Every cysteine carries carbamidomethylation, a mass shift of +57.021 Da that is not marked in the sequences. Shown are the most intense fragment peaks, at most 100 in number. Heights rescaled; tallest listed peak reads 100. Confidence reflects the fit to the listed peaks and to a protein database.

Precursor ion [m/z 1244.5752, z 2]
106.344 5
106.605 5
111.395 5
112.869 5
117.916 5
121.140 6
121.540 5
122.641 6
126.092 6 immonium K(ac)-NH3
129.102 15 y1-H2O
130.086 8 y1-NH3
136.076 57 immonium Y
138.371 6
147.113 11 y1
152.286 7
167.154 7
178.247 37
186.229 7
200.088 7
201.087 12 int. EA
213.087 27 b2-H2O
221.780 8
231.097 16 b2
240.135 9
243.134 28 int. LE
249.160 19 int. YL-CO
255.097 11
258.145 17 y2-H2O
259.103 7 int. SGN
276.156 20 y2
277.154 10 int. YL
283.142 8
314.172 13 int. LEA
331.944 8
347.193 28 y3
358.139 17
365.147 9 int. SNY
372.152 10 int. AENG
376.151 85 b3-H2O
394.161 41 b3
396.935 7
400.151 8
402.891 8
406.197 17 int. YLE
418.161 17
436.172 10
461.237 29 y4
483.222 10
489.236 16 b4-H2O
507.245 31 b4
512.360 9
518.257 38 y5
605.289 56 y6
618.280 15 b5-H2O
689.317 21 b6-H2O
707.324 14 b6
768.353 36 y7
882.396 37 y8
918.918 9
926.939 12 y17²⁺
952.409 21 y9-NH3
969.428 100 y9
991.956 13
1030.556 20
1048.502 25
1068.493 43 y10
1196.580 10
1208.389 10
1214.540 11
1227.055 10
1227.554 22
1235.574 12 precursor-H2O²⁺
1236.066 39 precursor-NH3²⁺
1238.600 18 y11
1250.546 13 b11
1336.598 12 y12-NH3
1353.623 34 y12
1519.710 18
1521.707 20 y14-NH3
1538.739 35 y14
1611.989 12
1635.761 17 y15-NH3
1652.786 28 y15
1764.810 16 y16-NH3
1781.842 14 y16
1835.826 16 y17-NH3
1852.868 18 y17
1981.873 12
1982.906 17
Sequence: ETYLEAENGKDK[Acetyl]VSNYSGNAEK
Confidence: 0.90
Modifications: acetylation on K12
Formula: C105H162N28O42
Calculated monoisotopic mass: 2487.1401 Da
Mass error: -1.7 ppm
Explained intensity: 74%
Cleavages seen: 19 of 21
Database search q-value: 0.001
Residues whose order the peaks leave open: E1-T2, G9-K10

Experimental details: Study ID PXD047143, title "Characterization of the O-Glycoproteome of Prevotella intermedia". Species: Prevotella intermedia ATCC 25611 = DSM 20706. Sample details: strain: ATCC 25611. Enzyme used for proteolysis: trypsin. The mass spectrometer was Orbitrap Fusion Lumos.